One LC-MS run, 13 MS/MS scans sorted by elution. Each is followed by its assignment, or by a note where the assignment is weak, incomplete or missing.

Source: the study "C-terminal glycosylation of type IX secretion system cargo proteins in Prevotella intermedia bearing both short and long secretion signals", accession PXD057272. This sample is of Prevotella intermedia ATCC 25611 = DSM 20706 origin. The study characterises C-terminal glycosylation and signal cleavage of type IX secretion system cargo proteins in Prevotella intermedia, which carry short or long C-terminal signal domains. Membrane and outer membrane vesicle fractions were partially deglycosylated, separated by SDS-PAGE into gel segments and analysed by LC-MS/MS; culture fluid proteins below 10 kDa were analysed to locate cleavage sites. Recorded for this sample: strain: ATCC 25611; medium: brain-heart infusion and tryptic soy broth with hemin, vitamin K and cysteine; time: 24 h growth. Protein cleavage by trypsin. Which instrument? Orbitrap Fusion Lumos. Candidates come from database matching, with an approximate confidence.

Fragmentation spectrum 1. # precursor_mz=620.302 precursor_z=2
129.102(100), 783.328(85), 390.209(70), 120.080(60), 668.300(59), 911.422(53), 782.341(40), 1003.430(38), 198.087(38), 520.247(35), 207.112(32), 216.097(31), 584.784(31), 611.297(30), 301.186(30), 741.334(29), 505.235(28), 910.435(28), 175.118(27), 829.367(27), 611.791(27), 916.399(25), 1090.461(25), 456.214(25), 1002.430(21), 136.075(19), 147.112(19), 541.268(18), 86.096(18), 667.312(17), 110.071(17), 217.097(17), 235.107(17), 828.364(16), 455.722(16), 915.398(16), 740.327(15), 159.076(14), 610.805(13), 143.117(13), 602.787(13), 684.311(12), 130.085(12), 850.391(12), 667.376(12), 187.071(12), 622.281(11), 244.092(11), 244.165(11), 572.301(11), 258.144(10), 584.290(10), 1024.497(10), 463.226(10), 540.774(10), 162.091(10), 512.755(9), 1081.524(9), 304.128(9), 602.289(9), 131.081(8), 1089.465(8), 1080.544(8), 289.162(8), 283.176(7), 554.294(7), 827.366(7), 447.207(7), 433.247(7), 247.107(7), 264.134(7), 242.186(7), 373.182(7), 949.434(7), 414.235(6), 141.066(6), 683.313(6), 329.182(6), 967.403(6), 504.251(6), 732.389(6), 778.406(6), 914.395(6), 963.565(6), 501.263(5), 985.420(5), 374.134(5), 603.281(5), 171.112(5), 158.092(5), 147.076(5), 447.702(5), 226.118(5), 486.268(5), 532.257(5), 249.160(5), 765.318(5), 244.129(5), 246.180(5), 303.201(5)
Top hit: ASGLKDYN(deam)TNR (0.99)
Modified residues: deamidation on N8; Order not shown by the fragments: none
Peak identities: 783.328 -> y6 | 390.209 -> y3 | 668.300 -> y5 | 911.422 -> y7 | 198.087 -> b3-H2O | 216.097 -> b3 | 584.784 -> y10++ | 611.297 -> parent-H2O++ | 301.186 -> a4 | 505.235 -> y4 | 175.118 -> y1 | 611.791 -> parent-NH3++ | 456.214 -> y7++ | 136.075 -> imm(Y) | 541.268 -> y9++ | 86.096 -> imm(L/I) | 159.076 -> b2 | 143.117 -> internal-GL-CO | 850.391 -> b8 | 572.301 -> b6 | 258.144 -> internal-SGL | 1024.497 -> y8 | 512.755 -> y8++ | 1081.524 -> y9 | 131.081 -> a2 | 289.162 -> y2 | 554.294 -> b6-H2O | 447.207 -> y7-H2O++ | 242.186 -> internal-LK | 373.182 -> y3-NH3 | 414.235 -> internal-GLKD | 141.066 -> b2-H2O | 329.182 -> b4 | 171.112 -> internal-GL | 158.092 -> y1-NH3 | 447.702 -> y7-NH3++ | 532.257 -> y9-H2O++ | 765.318 -> y6-H2O | 244.129 -> internal-KD

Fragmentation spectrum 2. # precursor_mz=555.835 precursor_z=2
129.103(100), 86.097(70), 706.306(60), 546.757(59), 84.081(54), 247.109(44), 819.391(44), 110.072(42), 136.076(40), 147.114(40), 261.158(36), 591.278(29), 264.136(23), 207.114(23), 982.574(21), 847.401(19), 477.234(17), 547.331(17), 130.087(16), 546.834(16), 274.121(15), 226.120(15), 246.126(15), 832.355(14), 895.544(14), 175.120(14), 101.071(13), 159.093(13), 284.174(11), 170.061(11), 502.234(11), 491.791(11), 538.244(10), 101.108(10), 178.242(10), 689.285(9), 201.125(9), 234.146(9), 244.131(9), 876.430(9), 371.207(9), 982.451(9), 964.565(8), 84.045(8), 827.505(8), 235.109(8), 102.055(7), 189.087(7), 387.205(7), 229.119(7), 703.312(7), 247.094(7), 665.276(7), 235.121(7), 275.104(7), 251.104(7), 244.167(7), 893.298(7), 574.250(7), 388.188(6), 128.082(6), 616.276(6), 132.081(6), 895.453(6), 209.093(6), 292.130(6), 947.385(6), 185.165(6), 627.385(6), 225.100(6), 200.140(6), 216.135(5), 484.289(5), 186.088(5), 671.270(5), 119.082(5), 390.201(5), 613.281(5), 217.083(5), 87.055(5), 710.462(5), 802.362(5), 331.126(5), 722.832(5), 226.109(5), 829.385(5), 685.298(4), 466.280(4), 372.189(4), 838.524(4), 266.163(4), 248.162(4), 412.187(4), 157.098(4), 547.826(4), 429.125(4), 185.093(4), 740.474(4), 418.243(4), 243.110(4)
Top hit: KSGQLILSHK (0.99)
Modified residues: none; Order not shown by the fragments: none
Peak identities: 129.103 -> y1-H2O | 86.097 -> imm(L/I) | 84.081 -> imm(K-NH3) | 110.072 -> imm(H) | 147.114 -> y1 | 982.574 -> y9 | 547.331 -> parent-NH3++ | 130.087 -> y1-NH3 | 546.834 -> parent-H2O++ | 895.544 -> y8 | 101.071 -> imm(Q) | 284.174 -> y2 | 491.791 -> y9++ | 101.108 -> a1 | 371.207 -> y3 | 964.565 -> b9 | 84.045 -> imm(Q-NH3) | 827.505 -> b8 | 627.385 -> b6 | 216.135 -> b2 | 484.289 -> y4 | 710.462 -> y6 | 466.280 -> y4-H2O | 838.524 -> y7 | 266.163 -> y2-H2O | 740.474 -> b7

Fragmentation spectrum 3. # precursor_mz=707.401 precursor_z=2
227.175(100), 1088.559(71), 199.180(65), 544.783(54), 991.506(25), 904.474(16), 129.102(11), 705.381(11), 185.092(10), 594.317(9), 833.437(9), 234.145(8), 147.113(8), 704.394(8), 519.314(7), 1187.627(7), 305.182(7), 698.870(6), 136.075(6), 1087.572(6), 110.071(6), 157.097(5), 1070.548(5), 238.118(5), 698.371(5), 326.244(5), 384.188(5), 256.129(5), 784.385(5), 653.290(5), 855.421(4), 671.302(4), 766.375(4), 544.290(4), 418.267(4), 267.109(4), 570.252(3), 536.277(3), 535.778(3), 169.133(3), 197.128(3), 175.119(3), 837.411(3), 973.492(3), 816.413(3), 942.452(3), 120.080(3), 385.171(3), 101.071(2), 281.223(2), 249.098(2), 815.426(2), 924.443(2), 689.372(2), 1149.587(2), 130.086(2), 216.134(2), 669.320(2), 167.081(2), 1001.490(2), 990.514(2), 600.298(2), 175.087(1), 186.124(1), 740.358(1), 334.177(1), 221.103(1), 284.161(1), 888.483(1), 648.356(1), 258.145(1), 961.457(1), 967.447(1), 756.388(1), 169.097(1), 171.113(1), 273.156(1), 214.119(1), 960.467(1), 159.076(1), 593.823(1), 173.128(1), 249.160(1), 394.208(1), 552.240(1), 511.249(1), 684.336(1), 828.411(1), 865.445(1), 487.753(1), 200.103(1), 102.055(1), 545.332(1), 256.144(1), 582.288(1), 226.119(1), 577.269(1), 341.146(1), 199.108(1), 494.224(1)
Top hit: LLVPSAQGQ(deam)TLASK (0.45); alternatively LIVPSAQGQ(deam)TLASK (0.45)
Peak identities for the first candidate: 227.175 -> b2 | 1088.559 -> y11 | 199.180 -> a2 | 544.783 -> y11++ | 991.506 -> y10 | 904.474 -> y9 | 129.102 -> y1-H2O | 705.381 -> y7 | 185.092 -> internal-PS | 594.317 -> y12++ | 833.437 -> y8 | 234.145 -> y2 | 147.113 -> y1 | 519.314 -> y5 | 1187.627 -> y12 | 305.182 -> y3 | 157.097 -> internal-PS-CO | 1070.548 -> y11-H2O | 238.118 -> internal-PSA-H2O | 326.244 -> b3 | 384.188 -> internal-PSAQ | 256.129 -> internal-PSA | 418.267 -> y4 | 570.252 -> internal-PSAQGQ(deam) | 536.277 -> y11-H2O++ isotope | 535.778 -> y11-H2O++ | 169.133 -> internal-VP-CO | 197.128 -> internal-VP | 973.492 -> y10-H2O | 816.413 -> y8-NH3 | 101.071 -> imm(Q) | 815.426 -> y8-H2O | 130.086 -> y1-NH3 | 216.134 -> y2-H2O | 167.081 -> internal-PS-H2O | 284.161 -> internal-VPS | 648.356 -> y6 | 159.076 -> internal-SA | 200.103 -> internal-AQ

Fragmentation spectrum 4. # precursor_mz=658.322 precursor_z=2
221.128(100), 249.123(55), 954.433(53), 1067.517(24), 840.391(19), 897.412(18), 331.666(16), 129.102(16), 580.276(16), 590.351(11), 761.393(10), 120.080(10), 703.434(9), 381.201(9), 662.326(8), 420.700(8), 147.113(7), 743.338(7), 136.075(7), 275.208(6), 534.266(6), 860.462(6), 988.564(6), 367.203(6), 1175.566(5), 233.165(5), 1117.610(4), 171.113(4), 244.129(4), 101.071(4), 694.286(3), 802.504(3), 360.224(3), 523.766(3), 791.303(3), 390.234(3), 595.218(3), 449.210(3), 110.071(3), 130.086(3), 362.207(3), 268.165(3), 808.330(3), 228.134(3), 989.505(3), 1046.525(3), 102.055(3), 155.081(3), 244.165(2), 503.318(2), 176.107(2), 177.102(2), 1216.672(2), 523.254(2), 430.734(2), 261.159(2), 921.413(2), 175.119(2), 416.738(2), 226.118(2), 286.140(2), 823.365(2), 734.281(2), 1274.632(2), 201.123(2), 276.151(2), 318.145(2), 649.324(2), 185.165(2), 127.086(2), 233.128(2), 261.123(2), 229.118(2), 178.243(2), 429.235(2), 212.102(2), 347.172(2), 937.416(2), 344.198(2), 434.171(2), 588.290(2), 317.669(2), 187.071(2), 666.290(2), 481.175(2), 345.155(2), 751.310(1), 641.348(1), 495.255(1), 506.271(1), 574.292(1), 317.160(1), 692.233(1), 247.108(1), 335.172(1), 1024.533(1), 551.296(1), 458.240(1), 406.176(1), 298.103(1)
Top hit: TFLGGPYGM(diox)NVK (0.90)
Modified residues: dioxidation on M9; Order not shown by the fragments: T1-F2, N10-V11
Peak identities: 221.128 -> a2 | 249.123 -> b2 | 954.433 -> y9 | 1067.517 -> y10 | 840.391 -> y7 | 897.412 -> y8 | 129.102 -> y1-H2O | 580.276 -> y5 | 120.080 -> imm(F) | 420.700 -> y7++ | 147.113 -> y1 | 743.338 -> y6 | 136.075 -> imm(Y) | 534.266 -> y10++ | 233.165 -> internal-FL-CO | 171.113 -> internal-LG | 694.286 -> internal-PYGM(diox)NV | 360.224 -> y3 | 595.218 -> internal-PYGM(diox)N | 449.210 -> y8++ | 130.086 -> y1-NH3 | 362.207 -> b3 | 228.134 -> internal-LGG | 155.081 -> internal-GP | 523.254 -> y4 | 261.159 -> internal-FL | 823.365 -> y7-NH3 | 318.145 -> internal-GPY | 127.086 -> internal-GP-CO | 233.128 -> internal-PY-CO | 261.123 -> internal-PY | 212.102 -> internal-GGP | 937.416 -> y9-NH3 | 344.198 -> b3-H2O | 434.171 -> internal-GM(diox)NV | 481.175 -> internal-PYGM(diox) | 458.240 -> b5-H2O

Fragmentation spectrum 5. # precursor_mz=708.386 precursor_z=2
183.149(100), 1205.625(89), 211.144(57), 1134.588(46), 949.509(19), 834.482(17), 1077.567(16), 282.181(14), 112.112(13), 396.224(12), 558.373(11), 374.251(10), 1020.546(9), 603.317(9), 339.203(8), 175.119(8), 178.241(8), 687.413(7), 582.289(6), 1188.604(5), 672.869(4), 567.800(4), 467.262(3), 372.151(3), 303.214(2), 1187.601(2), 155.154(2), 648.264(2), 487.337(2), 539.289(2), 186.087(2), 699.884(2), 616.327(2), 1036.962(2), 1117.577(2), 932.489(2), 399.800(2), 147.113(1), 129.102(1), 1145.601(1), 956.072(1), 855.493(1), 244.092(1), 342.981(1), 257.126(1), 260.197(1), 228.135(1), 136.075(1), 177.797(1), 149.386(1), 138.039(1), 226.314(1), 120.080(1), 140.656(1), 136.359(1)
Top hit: (+26)-ALAGGADFEAIAKR (0.65)
Peak identities: 183.149 -> a2 | 1205.625 -> y12 | 211.144 -> b2 | 1134.588 -> y11 | 949.509 -> y8 | 834.482 -> y7 | 1077.567 -> y10 | 282.181 -> b3 | 396.224 -> b5 | 558.373 -> y5 | 374.251 -> y3 | 1020.546 -> y9 | 603.317 -> y12++ | 339.203 -> b4 | 175.119 -> y1 | 687.413 -> y6 | 582.289 -> b7 | 1188.604 -> y12-NH3 | 567.800 -> y11++ | 467.262 -> b6 | 303.214 -> y2 | 487.337 -> y4 | 539.289 -> y10++ | 186.087 -> internal-AGG | 932.489 -> y8-NH3 | 244.092 -> internal-GAD | 257.126 -> internal-AGGA | 120.080 -> imm(F)

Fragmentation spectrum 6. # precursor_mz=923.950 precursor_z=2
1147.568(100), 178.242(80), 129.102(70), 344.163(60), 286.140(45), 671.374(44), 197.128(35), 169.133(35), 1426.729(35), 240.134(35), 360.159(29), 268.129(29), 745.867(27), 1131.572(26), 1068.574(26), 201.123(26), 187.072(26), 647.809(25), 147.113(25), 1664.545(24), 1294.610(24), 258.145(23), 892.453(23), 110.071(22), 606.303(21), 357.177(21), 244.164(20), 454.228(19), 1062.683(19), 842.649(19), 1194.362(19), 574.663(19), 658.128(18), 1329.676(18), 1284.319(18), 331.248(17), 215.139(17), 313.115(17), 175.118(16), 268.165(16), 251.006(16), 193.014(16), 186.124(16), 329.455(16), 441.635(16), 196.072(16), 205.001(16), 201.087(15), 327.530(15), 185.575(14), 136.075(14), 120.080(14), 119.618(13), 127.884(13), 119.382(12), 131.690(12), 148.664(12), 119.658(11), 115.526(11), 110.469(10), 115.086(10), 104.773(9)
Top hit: EGVAPVM(ox)PLLNEM(diox)EAAK (0.40)
Peak identities: 1147.568 -> y10 | 129.102 -> y1-H2O | 344.163 -> internal-PVM(ox) | 286.140 -> b3 | 1426.729 -> y13-CH4SO | 268.129 -> b3-H2O | 745.867 -> y13++ | 201.123 -> y2-NH3 | 187.072 -> b2 | 647.809 -> y11++ | 147.113 -> y1 | 1294.610 -> y11 | 258.145 -> a3 | 892.453 -> b9-H2O | 357.177 -> b4 | 454.228 -> b5 | 1329.676 -> y12-CH4SO | 268.165 -> internal-VAP

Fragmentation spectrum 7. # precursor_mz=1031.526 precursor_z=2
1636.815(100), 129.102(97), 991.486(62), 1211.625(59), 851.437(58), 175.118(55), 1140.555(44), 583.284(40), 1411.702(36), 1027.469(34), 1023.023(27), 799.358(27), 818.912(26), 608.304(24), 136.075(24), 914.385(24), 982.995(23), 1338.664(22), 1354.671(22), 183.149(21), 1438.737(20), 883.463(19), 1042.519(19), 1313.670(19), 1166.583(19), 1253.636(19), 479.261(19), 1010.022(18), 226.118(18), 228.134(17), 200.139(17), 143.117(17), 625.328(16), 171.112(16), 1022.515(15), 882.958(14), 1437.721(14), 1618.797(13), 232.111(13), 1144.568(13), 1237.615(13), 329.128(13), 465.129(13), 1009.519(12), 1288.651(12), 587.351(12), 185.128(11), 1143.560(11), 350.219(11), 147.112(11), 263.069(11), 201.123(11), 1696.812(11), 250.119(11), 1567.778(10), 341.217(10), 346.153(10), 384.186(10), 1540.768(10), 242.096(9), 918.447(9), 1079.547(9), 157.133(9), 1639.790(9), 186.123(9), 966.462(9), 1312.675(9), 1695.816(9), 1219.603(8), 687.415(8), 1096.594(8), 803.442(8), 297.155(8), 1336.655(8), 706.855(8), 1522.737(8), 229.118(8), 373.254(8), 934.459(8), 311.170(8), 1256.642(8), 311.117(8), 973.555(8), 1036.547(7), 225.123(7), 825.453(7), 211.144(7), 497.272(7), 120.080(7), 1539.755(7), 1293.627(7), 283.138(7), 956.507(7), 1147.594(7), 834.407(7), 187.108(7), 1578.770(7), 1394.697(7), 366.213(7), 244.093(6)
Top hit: (+26)-ALREEVTASIDNSYNVVR (0.85)
Modified residues: an acetaldehyde adduct on the N-terminus; Order not shown by the fragments: N12-S13, Y14-N15
Peak identities: 1211.625 -> b11 | 851.437 -> y7 | 175.118 -> y1 | 1023.023 -> parent-NH3++ | 608.304 -> b5-NH3 | 136.075 -> imm(Y) | 982.995 -> y17++ | 1338.664 -> y12 | 183.149 -> a2 | 1438.737 -> y13 isotope | 1166.583 -> y10 | 479.261 -> b4-NH3 | 625.328 -> b5 | 1022.515 -> parent-H2O++ | 1437.721 -> y13 | 1237.615 -> y11 | 350.219 -> b3-NH3 | 1696.812 -> y15 isotope | 1079.547 -> y9 | 966.462 -> y8 | 1695.816 -> y15 | 1219.603 -> y11-H2O | 1096.594 -> b10 | 706.855 -> b13++ | 373.254 -> y3 | 825.453 -> b7 | 211.144 -> b2 | 834.407 -> y7-NH3 | 1394.697 -> b13-H2O

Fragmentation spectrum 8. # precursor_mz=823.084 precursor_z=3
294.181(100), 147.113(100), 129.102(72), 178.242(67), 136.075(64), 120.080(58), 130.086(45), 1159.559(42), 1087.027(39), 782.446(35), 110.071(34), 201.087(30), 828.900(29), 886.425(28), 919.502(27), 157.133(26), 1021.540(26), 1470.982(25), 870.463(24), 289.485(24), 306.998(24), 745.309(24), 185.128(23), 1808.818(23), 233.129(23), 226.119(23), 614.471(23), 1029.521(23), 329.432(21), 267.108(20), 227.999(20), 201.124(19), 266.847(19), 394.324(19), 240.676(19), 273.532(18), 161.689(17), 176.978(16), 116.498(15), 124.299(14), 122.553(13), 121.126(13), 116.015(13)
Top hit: AELTDRKETDTWTHFLLDFK isolated at M+1 (0.90)
Modified residues: none; Order not shown by the fragments: A1-E2, L3-D10, T11-T13, F15-L17
Peak identities: 294.181 -> y2 | 147.113 -> y1 | 129.102 -> y1-H2O | 120.080 -> imm(F) | 130.086 -> y1-NH3 | 1159.559 -> b10 | 1087.027 -> b18++ | 782.446 -> y6 | 110.071 -> imm(H) | 201.087 -> b2 | 919.502 -> y7 | 1029.521 -> b17++

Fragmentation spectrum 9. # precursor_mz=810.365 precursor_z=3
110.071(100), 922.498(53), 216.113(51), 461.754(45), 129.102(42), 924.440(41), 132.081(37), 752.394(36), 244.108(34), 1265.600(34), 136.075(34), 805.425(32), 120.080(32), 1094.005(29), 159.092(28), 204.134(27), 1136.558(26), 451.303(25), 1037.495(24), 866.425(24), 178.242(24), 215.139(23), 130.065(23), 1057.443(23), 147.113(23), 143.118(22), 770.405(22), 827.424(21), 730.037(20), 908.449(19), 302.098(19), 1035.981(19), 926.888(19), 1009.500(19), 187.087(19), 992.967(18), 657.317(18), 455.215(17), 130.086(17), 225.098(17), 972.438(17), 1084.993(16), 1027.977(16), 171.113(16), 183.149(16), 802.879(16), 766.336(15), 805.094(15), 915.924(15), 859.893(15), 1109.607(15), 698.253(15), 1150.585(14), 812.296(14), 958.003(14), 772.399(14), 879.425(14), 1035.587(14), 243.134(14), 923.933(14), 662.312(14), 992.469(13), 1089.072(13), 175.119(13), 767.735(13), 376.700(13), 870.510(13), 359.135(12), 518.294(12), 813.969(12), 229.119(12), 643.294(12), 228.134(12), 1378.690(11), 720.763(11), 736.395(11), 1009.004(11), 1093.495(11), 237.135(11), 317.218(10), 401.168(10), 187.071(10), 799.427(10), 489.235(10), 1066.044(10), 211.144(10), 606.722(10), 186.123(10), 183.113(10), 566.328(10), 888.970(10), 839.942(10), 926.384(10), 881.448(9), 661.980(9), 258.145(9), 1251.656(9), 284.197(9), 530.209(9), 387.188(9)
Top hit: GWDSHDNNLYAELGLQFNLGK and a calcium ion in place of two protons (+37.947 Da), position not fixed by the fragments (0.90)
Peak identities: 110.071 -> imm(H) | 216.113 -> a2 | 129.102 -> y1-H2O | 244.108 -> b2 | 136.075 -> imm(Y) | 120.080 -> imm(F) | 159.092 -> imm(W) | 204.134 -> y2 | 866.425 -> y15++ | 147.113 -> y1 | 1035.981 -> y18++ | 926.888 -> b16++ isotope | 992.967 -> y17++ isotope | 130.086 -> y1-NH3 | 698.253 -> b6 | 812.296 -> b7 | 923.933 -> y16++ | 992.469 -> y17++ | 359.135 -> b3 | 720.763 -> b12++ | 1093.495 -> y19++ | 317.218 -> y3 | 186.123 -> y2-H2O | 926.384 -> b16++ | 284.197 -> internal-LGL

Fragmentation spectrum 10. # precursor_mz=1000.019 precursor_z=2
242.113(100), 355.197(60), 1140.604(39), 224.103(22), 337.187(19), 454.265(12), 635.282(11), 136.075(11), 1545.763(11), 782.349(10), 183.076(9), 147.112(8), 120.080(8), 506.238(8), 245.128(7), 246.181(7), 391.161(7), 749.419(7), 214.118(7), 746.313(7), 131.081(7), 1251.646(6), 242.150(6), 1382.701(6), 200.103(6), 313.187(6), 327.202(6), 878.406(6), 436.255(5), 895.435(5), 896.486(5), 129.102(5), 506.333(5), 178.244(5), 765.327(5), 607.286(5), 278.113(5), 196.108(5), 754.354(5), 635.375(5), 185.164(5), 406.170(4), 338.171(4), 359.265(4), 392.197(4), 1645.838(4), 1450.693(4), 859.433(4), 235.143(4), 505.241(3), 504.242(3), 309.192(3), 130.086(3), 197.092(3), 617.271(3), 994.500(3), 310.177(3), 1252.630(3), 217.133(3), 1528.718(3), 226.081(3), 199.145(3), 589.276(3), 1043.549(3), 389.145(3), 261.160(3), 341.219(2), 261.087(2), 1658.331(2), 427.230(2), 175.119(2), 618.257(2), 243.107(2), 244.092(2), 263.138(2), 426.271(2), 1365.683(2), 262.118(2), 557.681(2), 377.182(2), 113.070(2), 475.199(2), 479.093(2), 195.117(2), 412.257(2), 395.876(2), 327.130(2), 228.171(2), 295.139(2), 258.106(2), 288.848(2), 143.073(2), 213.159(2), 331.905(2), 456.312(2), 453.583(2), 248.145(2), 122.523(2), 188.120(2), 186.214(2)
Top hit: (ac)-AQLVYNQPFFNEFLVK (0.85)
Modified residues: acetylation on the N-terminus; Order not shown by the fragments: A1-Q2, N6-Q7
Peak identities: 242.113 -> b2 | 355.197 -> b3 | 1140.604 -> y9 | 224.103 -> b2-H2O | 337.187 -> b3-H2O | 454.265 -> b4 | 635.282 -> internal-PFFNE | 136.075 -> imm(Y) | 1545.763 -> y12 | 782.349 -> internal-PFFNEF | 147.112 -> y1 | 120.080 -> imm(F) | 506.238 -> internal-PFFN | 245.128 -> internal-PF | 246.181 -> y2 | 391.161 -> internal-FNE | 749.419 -> y6 | 214.118 -> a2 | 1251.646 -> y10-NH3 | 242.150 -> internal-QL | 1382.701 -> y11 | 327.202 -> a3 | 436.255 -> b4-H2O | 896.486 -> y7 | 129.102 -> y1-H2O | 506.333 -> y4 | 278.113 -> internal-YN | 635.375 -> y5 | 185.164 -> internal-LV-CO | 406.170 -> internal-YNQ | 338.171 -> b3-NH3 | 359.265 -> y3 | 392.197 -> internal-PFF | 859.433 -> b7 | 235.143 -> internal-VY-CO | 505.241 -> internal-VYNQ | 504.242 -> internal-NEFL | 130.086 -> y1-NH3 | 217.133 -> internal-PF-CO | 226.081 -> internal-NE-H2O | 1043.549 -> y8 | 261.160 -> internal-FL | 341.219 -> internal-QLV | 243.107 -> internal-NQ | 244.092 -> internal-NE | 263.138 -> internal-VY | 426.271 -> a4 | 1365.683 -> y11-NH3 | 262.118 -> internal-FN | 377.182 -> internal-VYN | 228.171 -> y2-H2O | 213.159 -> internal-LV

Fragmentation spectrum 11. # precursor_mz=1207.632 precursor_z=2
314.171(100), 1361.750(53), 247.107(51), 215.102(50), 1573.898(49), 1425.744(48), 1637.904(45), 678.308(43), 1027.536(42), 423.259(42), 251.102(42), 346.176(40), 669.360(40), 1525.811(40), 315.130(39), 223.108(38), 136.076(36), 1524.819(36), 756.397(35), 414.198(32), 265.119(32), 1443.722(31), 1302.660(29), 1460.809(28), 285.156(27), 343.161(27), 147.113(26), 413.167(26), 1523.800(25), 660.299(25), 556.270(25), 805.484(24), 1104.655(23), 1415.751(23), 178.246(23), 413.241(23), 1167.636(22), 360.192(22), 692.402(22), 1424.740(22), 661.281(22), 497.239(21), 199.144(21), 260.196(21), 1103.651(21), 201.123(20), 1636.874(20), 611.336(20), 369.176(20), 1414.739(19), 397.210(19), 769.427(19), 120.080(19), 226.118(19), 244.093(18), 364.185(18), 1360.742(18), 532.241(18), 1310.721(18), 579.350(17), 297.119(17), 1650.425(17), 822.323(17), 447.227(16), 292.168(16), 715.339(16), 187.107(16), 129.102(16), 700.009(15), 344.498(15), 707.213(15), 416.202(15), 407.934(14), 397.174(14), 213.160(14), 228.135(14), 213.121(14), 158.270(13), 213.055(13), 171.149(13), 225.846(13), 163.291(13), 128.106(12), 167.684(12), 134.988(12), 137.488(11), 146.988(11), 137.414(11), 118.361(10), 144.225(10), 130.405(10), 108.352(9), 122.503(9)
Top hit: YTVENAVLVDAAAQ(deam)VLSM(ox)VYLK (0.55); alternatively YTVENAVLVDAAAQVLSM(ox)VYLK isolated at M+1 (0.10)
Peak identities for the first candidate: 247.107 -> b2-H2O | 1425.744 -> y13 | 1637.904 -> y15 | 678.308 -> b6 | 423.259 -> y3 | 346.176 -> b3-H2O | 669.360 -> y5 | 1525.811 -> y14 isotope | 315.130 -> internal-ENA | 136.076 -> imm(Y) | 1524.819 -> y14 | 756.397 -> y6 | 414.198 -> internal-VENA | 265.119 -> b2 | 285.156 -> internal-NAV | 343.161 -> internal-VEN | 147.113 -> y1 | 660.299 -> b6-H2O | 805.484 -> y7-CH4SO | 413.241 -> internal-AQ(deam)VL | 692.402 -> y6-CH4SO | 661.281 -> b6-NH3 | 260.196 -> y2 | 611.336 -> y11-H2O++ | 364.185 -> b3 | 1310.721 -> y12 | 297.119 -> internal-ENA-H2O | 447.227 -> internal-VLSM(ox) | 129.102 -> y1-H2O

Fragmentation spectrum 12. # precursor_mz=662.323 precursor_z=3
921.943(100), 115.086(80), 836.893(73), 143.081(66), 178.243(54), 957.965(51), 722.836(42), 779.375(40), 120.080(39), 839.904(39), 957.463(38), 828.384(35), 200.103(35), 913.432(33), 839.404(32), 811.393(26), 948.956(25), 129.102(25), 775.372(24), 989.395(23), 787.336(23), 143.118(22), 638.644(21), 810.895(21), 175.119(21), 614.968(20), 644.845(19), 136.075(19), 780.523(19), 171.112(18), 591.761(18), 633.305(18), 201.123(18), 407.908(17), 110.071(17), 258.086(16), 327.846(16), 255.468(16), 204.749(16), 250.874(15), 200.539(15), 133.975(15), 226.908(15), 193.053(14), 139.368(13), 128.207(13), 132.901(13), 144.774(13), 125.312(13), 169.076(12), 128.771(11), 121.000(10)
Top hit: no reliable match

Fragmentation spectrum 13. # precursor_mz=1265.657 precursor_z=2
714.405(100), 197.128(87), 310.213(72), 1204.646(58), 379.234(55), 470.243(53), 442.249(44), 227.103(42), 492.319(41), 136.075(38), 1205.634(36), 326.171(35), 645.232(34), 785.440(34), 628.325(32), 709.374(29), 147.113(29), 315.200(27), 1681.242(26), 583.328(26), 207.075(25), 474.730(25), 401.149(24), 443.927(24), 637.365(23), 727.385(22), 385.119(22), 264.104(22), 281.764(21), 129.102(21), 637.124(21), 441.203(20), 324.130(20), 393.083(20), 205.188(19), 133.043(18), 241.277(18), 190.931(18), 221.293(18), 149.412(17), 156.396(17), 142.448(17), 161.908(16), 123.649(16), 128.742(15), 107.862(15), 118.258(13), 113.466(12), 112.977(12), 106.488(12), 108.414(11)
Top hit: (+26)-VALC(cam)LSGVGIESLEQYAPEVIEK (0.40)
Peak identities: 714.405 -> y6 | 197.128 -> b2 | 310.213 -> b3 | 470.243 -> b4 | 442.249 -> a4 | 136.075 -> imm(Y) | 326.171 -> internal-PEV | 785.440 -> y7 | 709.374 -> b7-H2O | 147.113 -> y1 | 583.328 -> b5 | 727.385 -> b7 | 129.102 -> y1-H2O | 133.043 -> imm(C(cam))